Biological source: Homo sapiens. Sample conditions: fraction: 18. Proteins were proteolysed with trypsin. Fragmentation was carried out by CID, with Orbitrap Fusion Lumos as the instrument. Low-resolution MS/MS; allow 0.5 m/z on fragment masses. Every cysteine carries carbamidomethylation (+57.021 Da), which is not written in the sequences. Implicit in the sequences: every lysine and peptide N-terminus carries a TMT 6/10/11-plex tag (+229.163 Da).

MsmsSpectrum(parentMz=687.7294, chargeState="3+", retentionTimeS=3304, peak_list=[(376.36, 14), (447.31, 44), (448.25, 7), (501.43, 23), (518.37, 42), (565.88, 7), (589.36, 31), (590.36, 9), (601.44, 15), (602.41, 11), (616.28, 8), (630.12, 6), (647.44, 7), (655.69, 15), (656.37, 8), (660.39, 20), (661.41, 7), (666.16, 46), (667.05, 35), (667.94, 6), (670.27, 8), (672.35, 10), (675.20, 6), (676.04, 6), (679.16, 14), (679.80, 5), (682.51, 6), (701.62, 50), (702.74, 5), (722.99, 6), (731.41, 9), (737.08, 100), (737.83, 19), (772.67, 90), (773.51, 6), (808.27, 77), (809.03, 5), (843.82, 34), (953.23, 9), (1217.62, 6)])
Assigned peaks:
y1	376.36
y2	447.31
y3	518.37
y4	589.36
y5	660.39
y6	731.41
y13^2+	737.83
b5^2+	501.43
b6^2+	565.88
b7^2+	601.44
b8^2+	666.16
b9^2+	701.62
b10^2+	737.08
b11^2+	772.67
b12^2+	808.27
b13^2+	843.82
y2 M+1	448.25
y4 M+1	590.36
y5 M+1	661.41
Likeliest peptide: KVAEDEAEAAAAAK (99%)
Formula: C81[13C]12H156N19[15N]3O29
Error: -2.8 ppm
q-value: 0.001
Protein: Amino acid transporter heavy chain SLC3A2 (SLC3A2, P08195)
Protein positions: 147-160
Species: Homo sapiens